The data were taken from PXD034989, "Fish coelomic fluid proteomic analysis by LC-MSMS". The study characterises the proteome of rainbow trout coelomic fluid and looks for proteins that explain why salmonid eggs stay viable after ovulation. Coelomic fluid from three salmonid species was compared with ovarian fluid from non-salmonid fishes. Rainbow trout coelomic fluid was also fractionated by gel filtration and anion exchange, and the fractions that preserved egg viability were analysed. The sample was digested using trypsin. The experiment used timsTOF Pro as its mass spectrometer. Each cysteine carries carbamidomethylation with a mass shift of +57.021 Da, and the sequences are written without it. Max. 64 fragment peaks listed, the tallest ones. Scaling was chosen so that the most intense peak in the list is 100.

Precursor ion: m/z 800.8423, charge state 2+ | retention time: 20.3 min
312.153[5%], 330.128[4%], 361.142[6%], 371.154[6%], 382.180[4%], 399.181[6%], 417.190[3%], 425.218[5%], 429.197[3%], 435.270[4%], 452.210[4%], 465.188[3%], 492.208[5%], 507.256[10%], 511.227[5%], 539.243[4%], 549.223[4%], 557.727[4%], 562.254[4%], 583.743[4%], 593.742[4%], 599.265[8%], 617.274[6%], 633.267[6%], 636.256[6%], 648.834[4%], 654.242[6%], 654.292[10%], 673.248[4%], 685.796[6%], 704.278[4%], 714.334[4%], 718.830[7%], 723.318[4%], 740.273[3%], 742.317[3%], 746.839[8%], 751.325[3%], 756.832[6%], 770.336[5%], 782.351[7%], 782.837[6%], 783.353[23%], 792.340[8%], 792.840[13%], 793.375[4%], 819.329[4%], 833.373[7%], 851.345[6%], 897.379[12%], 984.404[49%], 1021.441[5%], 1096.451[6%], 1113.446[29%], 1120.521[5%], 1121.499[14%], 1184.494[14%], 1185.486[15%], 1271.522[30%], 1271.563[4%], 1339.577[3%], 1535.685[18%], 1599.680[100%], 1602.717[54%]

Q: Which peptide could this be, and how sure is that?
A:
- ETVSAESDQM(ox)CLSK [firm, 99%]

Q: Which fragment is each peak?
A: 312.153 (b3-H2O), 399.181 (b4-H2O), 417.190 (b4), 507.256 (y4), 583.743 (y10-H2O^2), 599.265 (b6-H2O), 617.274 (b6), 636.256 (y11^2), 654.292 (y5), 685.796 (y12^2), 782.351 (y6), 792.340 (precursor-NH3^2), 792.840 (precursor-NH3^2 M+1), 819.329 (b8), 833.373 (y7-CH4SO), 897.379 (y7), 984.404 (y8), 1113.446 (y9), 1184.494 (y10), 1271.522 (y11)